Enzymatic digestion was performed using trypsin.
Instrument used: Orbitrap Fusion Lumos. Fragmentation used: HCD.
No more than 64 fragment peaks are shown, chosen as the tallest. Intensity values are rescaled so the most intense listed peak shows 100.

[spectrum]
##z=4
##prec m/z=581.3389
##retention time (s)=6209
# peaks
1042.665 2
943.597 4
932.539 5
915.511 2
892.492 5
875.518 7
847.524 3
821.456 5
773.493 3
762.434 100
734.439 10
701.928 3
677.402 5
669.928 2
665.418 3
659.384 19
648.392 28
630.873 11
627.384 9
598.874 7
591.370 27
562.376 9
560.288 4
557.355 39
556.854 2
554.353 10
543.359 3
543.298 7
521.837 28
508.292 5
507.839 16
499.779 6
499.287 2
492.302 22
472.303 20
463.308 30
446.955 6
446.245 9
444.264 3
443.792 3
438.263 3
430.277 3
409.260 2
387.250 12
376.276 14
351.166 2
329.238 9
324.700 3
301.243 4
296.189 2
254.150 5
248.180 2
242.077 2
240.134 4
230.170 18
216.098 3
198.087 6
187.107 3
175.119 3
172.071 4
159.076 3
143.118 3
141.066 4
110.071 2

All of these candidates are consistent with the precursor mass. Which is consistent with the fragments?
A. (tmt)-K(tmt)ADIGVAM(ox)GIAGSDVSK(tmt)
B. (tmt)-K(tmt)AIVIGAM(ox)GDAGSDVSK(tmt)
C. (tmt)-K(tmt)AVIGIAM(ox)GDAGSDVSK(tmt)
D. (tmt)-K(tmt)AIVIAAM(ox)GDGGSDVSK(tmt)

Answer: A
b and y ions with a match: 16 for A, 6 for B, 6 for C and 6 for D.

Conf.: firm, 99%
Peak identities:
| m/z | ion |
|---|---|
| 376.276 | y1 |
| 463.308 | y2 |
| 562.376 | y3 |
| 677.402 | y4 |
| 821.456 | y6 |
| 892.492 | y7 |
| 773.493 | b3 |
| 387.250 | b3++ |
| 443.792 | b4++ |
| 943.597 | b5 |
| 472.303 | b5++ |
| 1042.665 | b6 |
| 521.837 | b6++ |
| 557.355 | b7++ |
| 630.873 | b8++ |
| 659.384 | b9++ |
| 198.087 | internal AGS-H2O |
| 216.098 | internal AGS |
| 230.170 | intact tag |